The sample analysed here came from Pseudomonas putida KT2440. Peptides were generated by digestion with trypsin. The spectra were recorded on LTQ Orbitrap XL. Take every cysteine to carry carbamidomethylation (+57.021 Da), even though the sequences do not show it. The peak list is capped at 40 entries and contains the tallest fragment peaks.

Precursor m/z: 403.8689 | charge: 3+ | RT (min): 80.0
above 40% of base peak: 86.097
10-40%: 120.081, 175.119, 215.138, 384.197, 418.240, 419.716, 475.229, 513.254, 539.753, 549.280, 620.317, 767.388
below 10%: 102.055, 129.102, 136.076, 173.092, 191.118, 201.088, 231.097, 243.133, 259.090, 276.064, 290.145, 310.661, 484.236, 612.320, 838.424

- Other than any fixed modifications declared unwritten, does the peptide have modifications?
  No reportable modification.

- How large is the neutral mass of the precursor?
  In daltons, 1208.585, from (m/z − 1.00728) × 3.

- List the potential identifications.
  LEEAFAMKDR - very high, 99%

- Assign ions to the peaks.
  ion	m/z
y1	175.12
y2	290.15
y3	418.24
y4	549.28
y5	620.32
y5^2	310.66
y6	767.39
y6^2	384.20
y7	838.42
y7^2	419.72
y8^2	484.24
b2	243.13
y8-H2O^2	475.23
y9-H2O^2	539.75
a2	215.14
internal EA-CO	173.09
internal EA	201.09
internal EE-CO	231.10
internal EE	259.09
imm(L/I)	86.10
imm(E)	102.06
imm(F)	120.08

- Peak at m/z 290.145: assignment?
  At m/z 290.145 the ion is y2, which denotes the last 2 residues (DR), charge 1+.